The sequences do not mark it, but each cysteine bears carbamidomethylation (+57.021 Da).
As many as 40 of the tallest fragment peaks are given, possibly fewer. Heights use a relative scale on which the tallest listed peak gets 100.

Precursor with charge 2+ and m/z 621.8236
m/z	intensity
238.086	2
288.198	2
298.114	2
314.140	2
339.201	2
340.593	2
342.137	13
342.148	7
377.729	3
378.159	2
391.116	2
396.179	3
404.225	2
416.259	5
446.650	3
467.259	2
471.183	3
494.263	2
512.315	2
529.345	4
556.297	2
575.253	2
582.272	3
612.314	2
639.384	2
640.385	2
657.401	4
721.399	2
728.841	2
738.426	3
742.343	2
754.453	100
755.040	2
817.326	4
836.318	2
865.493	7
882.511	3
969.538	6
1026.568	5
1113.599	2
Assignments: 288.198 -> y2 | 416.259 -> y3 | 529.345 -> y4 | 657.401 -> y5 | 754.453 -> y6 | 377.729 -> y6(2+) | 882.511 -> y7 | 969.538 -> y8 | 1026.568 -> y9 | 1113.599 -> y10 | 512.315 -> y4-NH3 | 640.385 -> y5-NH3 | 865.493 -> y7-NH3 | 471.183 -> b5-H2O | 339.201 -> int. PQL | 467.259 -> int. QPQL
Assignment: ESGSQPQLQIR
Conf.: very strong, 99%
Other candidates: none
Modified residues: none; Matched intensity: 68%; Bonds covered: 9 of 10; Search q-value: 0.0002; Observed mass: 1241.633 Da

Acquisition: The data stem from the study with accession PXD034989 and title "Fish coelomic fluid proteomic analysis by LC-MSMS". The protease used was trypsin. These spectra were measured on timsTOF Pro.